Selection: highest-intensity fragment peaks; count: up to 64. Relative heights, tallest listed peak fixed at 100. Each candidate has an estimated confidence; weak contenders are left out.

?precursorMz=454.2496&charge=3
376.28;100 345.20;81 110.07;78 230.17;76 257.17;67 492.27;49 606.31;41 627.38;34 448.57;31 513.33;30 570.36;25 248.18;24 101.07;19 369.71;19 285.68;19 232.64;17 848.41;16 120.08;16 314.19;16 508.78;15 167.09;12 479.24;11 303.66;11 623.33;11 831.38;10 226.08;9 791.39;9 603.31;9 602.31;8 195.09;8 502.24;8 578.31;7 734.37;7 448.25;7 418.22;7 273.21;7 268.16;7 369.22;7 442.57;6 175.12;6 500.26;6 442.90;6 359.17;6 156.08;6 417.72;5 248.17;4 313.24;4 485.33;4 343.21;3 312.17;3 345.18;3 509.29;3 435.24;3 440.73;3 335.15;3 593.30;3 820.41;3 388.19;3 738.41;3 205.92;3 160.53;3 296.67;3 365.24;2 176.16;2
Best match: [TMT6plex]-N[Deamidated]FNQGGHK[TMT6plex]
Confidence: 99%
Modified residues: a TMT 6/10/11-plex tag on the N-terminus, deamidation on N1 and a TMT 6/10/11-plex tag on K8
Calculated monoisotopic mass: 1359.7301 Da
Mass error: -2.3 ppm
Explained intensity: 79%
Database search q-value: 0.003
Protein: Voltage-dependent anion-selective channel (D9IG67)
Position in protein: 266-273
Measured neutral mass: 1359.727 Da
Fragment ions: 376.28: y1 | 513.33: y2 | 257.17: y2^2+ | 570.36: y3 | 285.68: y3^2+ | 627.38: y4 | 314.19: y4^2+ | 435.24: y6^2+ | 508.78: y7^2+ | 345.20: b1 | 492.27: b2 | 606.31: b3 | 734.37: b4 | 791.39: b5 | 848.41: b6 | 738.41: y5-NH3 | 369.71: y5-NH3^2+ | 500.26: y7-NH3^2+ | 831.38: b6-NH3 | 578.31: a3 | 820.41: a6 | 448.25: prec-H2O^3+ | 448.57: prec-NH3^3+ | 167.09: internal-GH-CO | 195.09: internal-GH | 101.07: immonium Q | 110.07: immonium H | 120.08: immonium F | 230.17: tag ion

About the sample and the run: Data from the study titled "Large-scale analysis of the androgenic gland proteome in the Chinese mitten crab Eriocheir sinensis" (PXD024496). Species sampled: Eriocheir sinensis. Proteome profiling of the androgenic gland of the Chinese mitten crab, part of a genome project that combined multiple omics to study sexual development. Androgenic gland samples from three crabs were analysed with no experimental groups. Sample details: material: androgenic gland. Digestion of the proteins employed trypsin. These are HCD spectra acquired on Q Exactive HF.